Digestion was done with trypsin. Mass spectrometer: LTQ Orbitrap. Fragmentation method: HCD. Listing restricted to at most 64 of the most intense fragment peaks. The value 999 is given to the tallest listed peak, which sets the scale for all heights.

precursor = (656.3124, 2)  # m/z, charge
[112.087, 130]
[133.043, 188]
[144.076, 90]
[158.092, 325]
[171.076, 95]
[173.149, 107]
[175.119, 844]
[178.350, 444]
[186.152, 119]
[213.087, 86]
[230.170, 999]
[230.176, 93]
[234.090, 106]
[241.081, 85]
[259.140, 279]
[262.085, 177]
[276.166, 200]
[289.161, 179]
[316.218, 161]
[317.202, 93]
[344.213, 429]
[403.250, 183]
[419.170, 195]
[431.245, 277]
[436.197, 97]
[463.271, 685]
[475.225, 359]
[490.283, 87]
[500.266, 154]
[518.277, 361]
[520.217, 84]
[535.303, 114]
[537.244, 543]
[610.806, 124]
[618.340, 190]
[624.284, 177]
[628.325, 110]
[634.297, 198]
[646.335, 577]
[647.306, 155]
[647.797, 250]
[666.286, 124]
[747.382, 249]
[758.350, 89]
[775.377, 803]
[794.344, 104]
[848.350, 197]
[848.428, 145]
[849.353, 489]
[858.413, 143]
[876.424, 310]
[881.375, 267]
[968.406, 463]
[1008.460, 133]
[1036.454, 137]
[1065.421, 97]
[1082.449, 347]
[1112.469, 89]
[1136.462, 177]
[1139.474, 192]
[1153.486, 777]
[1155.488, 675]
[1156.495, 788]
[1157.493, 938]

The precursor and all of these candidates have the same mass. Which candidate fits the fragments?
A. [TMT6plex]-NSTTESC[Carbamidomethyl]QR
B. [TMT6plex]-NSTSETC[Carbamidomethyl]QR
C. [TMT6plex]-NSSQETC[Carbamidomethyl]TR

Select C ([TMT6plex]-NSSQETC[Carbamidomethyl]TR). Number of matched b and y ions: 5 for A, 5 for B and 15 for C.

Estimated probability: 0.99
Annotation: 175.119 y(1), 276.166 y(2), 436.197 y(3), 537.244 y(4), 666.286 y(5), 794.344 y(6), 881.375 y(7), 968.406 y(8), 344.213 b(1), 431.245 b(2), 518.277 b(3), 646.335 b(4), 775.377 b(5), 876.424 b(6), 1036.454 b(7), 158.092 y(1)-NH3, 259.140 y(2)-NH3, 419.170 y(3)-NH3, 520.217 y(4)-NH3, 500.266 b(3)-H2O, 628.325 b(4)-H2O, 758.350 b(5)-NH3, 858.413 b(6)-H2O, 316.218 a(1), 403.250 a(2), 490.283 a(3), 618.340 a(4), 747.382 a(5), 848.428 a(6), 1008.460 a(7), 647.306 precursor-H2O^2, 647.797 precursor-NH3^2, 234.090 TC[Carbamidomethyl]-CO internal, 262.085 TC[Carbamidomethyl] internal, 112.087 imm R-NH3, 133.043 imm C(cam), 230.170 tag ion